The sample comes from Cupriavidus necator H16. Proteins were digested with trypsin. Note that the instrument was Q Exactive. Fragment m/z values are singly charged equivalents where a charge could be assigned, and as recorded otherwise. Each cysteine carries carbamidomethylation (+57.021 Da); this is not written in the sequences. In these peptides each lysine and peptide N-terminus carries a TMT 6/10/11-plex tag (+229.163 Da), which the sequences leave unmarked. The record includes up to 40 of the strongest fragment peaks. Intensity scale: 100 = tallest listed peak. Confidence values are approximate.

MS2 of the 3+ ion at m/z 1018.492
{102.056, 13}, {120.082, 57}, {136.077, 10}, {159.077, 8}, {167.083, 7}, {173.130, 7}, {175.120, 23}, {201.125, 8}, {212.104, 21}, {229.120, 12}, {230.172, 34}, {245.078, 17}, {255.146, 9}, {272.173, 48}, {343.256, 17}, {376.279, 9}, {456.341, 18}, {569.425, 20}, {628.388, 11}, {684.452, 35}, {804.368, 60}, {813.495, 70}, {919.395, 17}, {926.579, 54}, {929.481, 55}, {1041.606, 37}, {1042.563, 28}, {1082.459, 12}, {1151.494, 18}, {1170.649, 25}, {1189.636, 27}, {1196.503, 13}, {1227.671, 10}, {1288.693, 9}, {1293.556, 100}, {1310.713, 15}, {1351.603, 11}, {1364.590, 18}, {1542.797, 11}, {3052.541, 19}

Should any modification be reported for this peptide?
None.

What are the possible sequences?
LLLDEIDEGTVDFAPNYDGSMQEPR, 99%

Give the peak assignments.
  175.12 y1
  272.17 y2
  804.37 y7
  919.40 y8
  1082.46 y9
  1196.50 y10
  1293.56 y11
  1364.59 y12
  343.26 b1
  456.34 b2
  569.43 b3
  684.45 b4
  813.50 b5
  926.58 b6
  1041.61 b7
  1170.65 b8
  1227.67 b9
  255.15 y2-NH3
  1310.71 b10-H2O
  159.08 internal-GT
  173.13 internal-TV-CO
  201.13 internal-TV
  212.10 internal-PN
  229.12 internal-LD
  245.08 internal-DE
  102.06 imm E
  120.08 imm F
  136.08 imm Y
  230.17 tag ion

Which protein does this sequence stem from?
DNA topoisomerase 4 subunit A (parC, Q0K8C4), residues 139 to 163.

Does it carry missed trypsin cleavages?
It has none.

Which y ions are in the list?
y1, y2, y7, y8, y9, y10, y11 and y12.